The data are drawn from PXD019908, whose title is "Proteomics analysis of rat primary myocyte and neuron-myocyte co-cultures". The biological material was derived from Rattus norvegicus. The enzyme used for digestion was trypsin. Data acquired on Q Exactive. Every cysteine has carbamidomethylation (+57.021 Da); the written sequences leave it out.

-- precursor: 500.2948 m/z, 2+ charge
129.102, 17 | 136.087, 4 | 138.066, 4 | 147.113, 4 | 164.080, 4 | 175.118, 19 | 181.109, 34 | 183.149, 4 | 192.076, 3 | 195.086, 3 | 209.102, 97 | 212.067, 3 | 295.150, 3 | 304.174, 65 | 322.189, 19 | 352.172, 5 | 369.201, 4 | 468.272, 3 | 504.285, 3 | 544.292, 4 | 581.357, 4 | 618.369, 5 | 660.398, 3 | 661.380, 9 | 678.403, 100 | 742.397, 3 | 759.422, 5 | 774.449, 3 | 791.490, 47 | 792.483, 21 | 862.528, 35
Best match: HALPLVGHR - 0.99
Modified residues: none
Elemental formula: C45H74N16O10
Explained intensity: 84%
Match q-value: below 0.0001
Source protein: Protein disulfide-isomerase A4 (Pdia4, P38659)
Residues: 390-398
Observed mass: 998.575 Da
Order not fixed by the main ion series: G7-H8
Annotated peaks: 175.118 y1; 181.109 a2; 195.086 internal GH; 209.102 b2; 295.150 y2-NH3; 304.174 b3-H2O; 322.189 b3; 352.172 y3-NH3; 369.201 y3; 468.272 y4; 581.357 y5; 661.380 y6-NH3; 678.403 y6; 774.449 y7-NH3; 791.490 y7; 862.528 y8